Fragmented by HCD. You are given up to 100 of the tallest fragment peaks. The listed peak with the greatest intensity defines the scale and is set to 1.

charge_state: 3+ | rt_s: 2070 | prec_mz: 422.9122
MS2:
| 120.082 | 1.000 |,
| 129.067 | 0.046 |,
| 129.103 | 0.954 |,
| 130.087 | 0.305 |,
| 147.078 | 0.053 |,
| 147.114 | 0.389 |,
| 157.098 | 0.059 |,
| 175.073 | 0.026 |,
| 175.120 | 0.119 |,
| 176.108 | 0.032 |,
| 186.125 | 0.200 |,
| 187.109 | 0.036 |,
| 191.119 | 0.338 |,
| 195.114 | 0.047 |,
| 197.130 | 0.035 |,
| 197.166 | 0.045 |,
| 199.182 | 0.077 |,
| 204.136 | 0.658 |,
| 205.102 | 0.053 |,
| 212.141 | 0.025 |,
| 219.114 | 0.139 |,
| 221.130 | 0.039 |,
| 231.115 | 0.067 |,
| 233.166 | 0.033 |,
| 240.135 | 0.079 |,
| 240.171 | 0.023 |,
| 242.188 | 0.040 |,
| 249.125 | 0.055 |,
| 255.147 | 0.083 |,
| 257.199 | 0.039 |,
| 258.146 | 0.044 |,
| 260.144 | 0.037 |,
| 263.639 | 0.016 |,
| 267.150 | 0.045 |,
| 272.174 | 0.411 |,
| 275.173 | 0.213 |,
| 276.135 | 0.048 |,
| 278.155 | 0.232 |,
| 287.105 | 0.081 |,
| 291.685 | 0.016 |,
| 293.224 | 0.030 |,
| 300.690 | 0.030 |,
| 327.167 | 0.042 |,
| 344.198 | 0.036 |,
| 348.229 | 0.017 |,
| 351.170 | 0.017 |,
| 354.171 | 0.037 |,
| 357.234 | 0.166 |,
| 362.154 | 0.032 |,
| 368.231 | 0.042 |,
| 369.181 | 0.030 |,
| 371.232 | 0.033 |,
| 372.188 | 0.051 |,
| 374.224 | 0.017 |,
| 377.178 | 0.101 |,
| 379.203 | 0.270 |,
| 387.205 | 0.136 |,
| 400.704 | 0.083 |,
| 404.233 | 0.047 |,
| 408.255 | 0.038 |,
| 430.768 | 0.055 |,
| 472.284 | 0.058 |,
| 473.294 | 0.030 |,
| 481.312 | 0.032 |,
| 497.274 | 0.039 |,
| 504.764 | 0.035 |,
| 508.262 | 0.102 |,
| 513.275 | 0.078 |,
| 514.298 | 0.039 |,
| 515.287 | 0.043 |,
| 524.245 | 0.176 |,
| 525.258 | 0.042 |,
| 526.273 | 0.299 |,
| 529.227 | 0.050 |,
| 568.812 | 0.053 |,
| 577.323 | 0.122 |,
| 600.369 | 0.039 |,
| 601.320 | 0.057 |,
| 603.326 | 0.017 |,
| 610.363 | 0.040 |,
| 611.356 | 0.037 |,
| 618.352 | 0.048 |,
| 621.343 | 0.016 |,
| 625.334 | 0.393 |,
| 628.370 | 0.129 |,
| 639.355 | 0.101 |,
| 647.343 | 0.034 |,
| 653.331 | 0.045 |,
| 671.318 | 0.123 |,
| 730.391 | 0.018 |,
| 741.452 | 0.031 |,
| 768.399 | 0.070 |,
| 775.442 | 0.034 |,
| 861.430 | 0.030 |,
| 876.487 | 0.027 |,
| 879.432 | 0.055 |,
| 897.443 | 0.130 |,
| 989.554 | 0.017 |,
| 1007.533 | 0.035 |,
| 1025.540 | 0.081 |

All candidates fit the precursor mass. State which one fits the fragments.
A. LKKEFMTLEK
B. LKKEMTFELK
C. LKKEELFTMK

C: LKKEELFTMK. Count the b and y ions that match: 7 for A, 8 for B and 15 for C.

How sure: 99%
Assignments:
m/z 120.082: imm. F
m/z 129.103: y1-H2O
m/z 130.087: y1-NH3
m/z 147.114: y1
m/z 242.188: b2
m/z 260.144: y2-H2O
m/z 263.639: y4++
m/z 278.155: y2
m/z 371.232: b6++
m/z 379.203: y3
m/z 481.312: b4-H2O
m/z 504.764: y8-NH3++
m/z 508.262: y4-H2O
m/z 513.275: y8++
m/z 515.287: internal KKEE
m/z 526.273: y4
m/z 568.812: y9-NH3++
m/z 577.323: y9++
m/z 610.363: b5-H2O
m/z 621.343: y5-H2O
m/z 628.370: b5
m/z 639.355: y5
m/z 741.452: b6
m/z 768.399: y6
m/z 879.432: y7-H2O
m/z 897.443: y7
m/z 1007.533: y8-H2O
m/z 1025.540: y8